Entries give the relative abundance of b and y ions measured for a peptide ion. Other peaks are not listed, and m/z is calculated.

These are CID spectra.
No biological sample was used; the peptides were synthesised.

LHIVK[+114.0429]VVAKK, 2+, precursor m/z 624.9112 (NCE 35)
1) 251.150; 74 [b2]
2) 275.208; 7 [y2]
3) 346.245; 16 [y3]
4) 364.234; 52 [b3]
5) 402.758; 4 [b6++]
6) 443.298; 7 [y7++]
7) 445.313; 14 [y4]
8) 452.292; 3 [b7++]
9) 463.303; 11 [b4]
10) 487.811; 7 [b8++]
11) 499.840; 14 [y8++]
12) 544.382; 17 [y5]
13) 551.858; 14 [b9++]
14) 568.369; 100 [y9++]
15) 705.441; 12 [b5]
16) 786.520; 28 [y6]
17) 804.509; 15 [b6]
18) 885.588; 70 [y7]
19) 903.577; 32 [b7]
20) 974.615; 41 [b8]
21) 998.672; 99 [y8]
22) 1102.709; 14 [b9]

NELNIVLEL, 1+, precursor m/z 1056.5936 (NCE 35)
1) 357.177; 5 [b3]
2) 471.220; 7 [b4]
3) 584.304; 29 [b5]
4) 586.381; 3 [y5]
5) 683.372; 43 [b6]
6) 700.424; 4 [y6]
7) 796.456; 43 [b7]
8) 813.508; 3 [y7]
9) 925.499; 100 [b8]

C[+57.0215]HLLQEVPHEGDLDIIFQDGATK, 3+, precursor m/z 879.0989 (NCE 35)
1) 298.097; 21 [b2]
2) 376.219; 20 [y4]
3) 411.181; 30 [b3]
4) 440.721; 4 [b7++]
5) 489.247; 2 [b8++]
6) 491.246; 9 [y5]
7) 496.774; 4 [y9++]
8) 524.265; 15 [b4]
9) 554.288; 1 [y10++]
10) 557.777; 8 [b9++]
11) 610.830; 1 [y11++]
12) 619.305; 13 [y6]
13) 622.298; 18 [b10++]
14) 650.809; 6 [b11++]
15) 652.324; 11 [b5]
16) 668.343; 5 [y12++]
17) 696.854; 3 [y13++]
18) 708.322; 24 [b12++]
19) 761.375; 6 [y14++]
20) 764.864; 36 [b13++]
21) 766.373; 62 [y7]
22) 781.366; 33 [b6]
23) 822.378; 63 [b14++]
24) 829.905; 30 [y15++]
25) 880.435; 3 [b7]
26) 927.965; 57 [y17++]
27) 935.462; 42 [b16++]
28) 977.487; 3 [b8]
29) 992.541; 64 [y9]
30) 1008.996; 22 [b17++]
31) 1056.516; 33 [y19++]
32) 1073.025; 7 [b18++]
33) 1107.568; 30 [y10]
34) 1113.058; 83 [y20++]
35) 1114.546; 29 [b9]
36) 1130.539; 22 [b19++]
37) 1159.050; 4 [b20++]
38) 1169.600; 100 [y21++]
39) 1194.568; 11 [b21++]
40) 1220.652; 32 [y11]
41) 1243.589; 3 [b10]
42) 1245.092; 6 [b22++]
43) 1300.610; 2 [b11]
44) 1335.679; 6 [y12]
45) 1392.701; 23 [y13]
46) 1521.743; 18 [y14]
47) 1658.802; 2 [y15]
48) 1755.855; 8 [y16]
49) 1756.832; 9 [b15]